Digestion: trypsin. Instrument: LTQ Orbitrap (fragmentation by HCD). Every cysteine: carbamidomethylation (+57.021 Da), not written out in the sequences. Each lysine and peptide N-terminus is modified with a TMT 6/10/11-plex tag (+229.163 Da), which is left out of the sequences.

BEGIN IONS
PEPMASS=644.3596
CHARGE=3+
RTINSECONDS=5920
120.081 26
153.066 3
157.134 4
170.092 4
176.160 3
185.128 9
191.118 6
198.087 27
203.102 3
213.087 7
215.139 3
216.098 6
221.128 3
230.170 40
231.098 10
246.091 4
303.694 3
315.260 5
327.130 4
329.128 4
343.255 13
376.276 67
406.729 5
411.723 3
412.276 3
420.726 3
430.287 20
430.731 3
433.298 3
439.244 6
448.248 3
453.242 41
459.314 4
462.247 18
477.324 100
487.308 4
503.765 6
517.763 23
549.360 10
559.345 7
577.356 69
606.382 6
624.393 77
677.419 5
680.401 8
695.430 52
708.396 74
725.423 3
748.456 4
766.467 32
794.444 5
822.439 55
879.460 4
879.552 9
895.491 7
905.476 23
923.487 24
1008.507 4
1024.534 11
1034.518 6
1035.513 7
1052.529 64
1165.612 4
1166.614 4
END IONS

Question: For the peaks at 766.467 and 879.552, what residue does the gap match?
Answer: With a residue mass of 113.084, leucine or isoleucine (L/I) matches the gap of 113.085.

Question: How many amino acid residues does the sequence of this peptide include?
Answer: 13 residues.

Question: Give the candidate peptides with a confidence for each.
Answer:
1. LSFMNTELAAFTK | 0.99

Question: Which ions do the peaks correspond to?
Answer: immonium F 120.081, internal LA-CO 157.134, internal LA 185.128, internal NT-H2O 198.087, internal TE-CO 203.102, internal TE-H2O 213.087, internal NT 216.098, tag ion 230.170, internal TE 231.098, internal MN 246.091, y3-H2O²⁺ 303.694, a1 315.260, b1 343.255, y1 376.276, b2-H2O 412.276, b2 430.287, y2-H2O 459.314, y2 477.324, a3 549.360, b3-H2O 559.345, b3 577.356, y3-H2O 606.382, y3 624.393, y4-H2O 677.419, a4 680.401, y4 695.430, b4 708.396, y5-H2O 748.456, y5 766.467, a5 794.444, b5 822.439, y6 879.552, a6 895.491, b6-H2O 905.476, b6 923.487, a7 1024.534, b7-H2O 1034.518, b7-NH3 1035.513, b7 1052.529, b8 1165.612, b8 isotope 1166.614